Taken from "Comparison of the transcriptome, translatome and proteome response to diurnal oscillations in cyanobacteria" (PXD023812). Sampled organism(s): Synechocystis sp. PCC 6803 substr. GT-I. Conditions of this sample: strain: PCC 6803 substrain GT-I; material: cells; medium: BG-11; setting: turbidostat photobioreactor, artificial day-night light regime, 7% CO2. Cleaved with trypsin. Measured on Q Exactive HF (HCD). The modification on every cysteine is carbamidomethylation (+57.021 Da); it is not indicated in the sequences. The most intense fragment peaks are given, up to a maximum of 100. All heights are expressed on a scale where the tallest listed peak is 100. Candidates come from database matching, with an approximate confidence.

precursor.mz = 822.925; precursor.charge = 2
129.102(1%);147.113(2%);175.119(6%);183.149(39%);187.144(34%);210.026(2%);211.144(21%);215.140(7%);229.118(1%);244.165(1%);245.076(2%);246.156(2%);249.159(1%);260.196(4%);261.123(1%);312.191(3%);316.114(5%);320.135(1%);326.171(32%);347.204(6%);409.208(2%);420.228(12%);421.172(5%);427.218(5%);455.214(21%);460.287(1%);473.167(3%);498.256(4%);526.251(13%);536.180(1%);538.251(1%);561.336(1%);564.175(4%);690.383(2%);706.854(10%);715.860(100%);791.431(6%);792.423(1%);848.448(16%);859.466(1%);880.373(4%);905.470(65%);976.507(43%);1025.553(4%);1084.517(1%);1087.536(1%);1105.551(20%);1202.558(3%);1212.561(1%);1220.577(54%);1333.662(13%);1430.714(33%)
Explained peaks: 715.860 -> y14^2, 905.470 -> y9, 1220.577 -> y12, 976.507 -> y10, 183.149 -> IP-CO internal, 187.144 -> a2, 1430.714 -> y14, 326.171 -> PLD internal, 455.214 -> PLDE internal, 211.144 -> IP internal, 1105.551 -> y11, 848.448 -> y8, 1333.662 -> y13, 526.251 -> PLDEA internal, 706.854 -> y14-H2O^2, 215.140 -> b2, 175.119 -> y1, 791.431 -> y7, 347.204 -> y3, 316.114 -> DEA internal, 312.191 -> b3, 1202.558 -> y12-H2O, 690.383 -> y6, 246.156 -> y2, 245.076 -> DE internal, 229.118 -> LD internal, 561.336 -> y5, 460.287 -> y4, 1087.536 -> y11-H2O, 1084.517 -> b11
Call: TIPLDEAGGTT(fo)TLTAR (0.80); TIPLDEAGGT(fo)TTLTAR (0.05)
Organism: Synechocystis sp.
Measured neutral mass: 1643.835 Da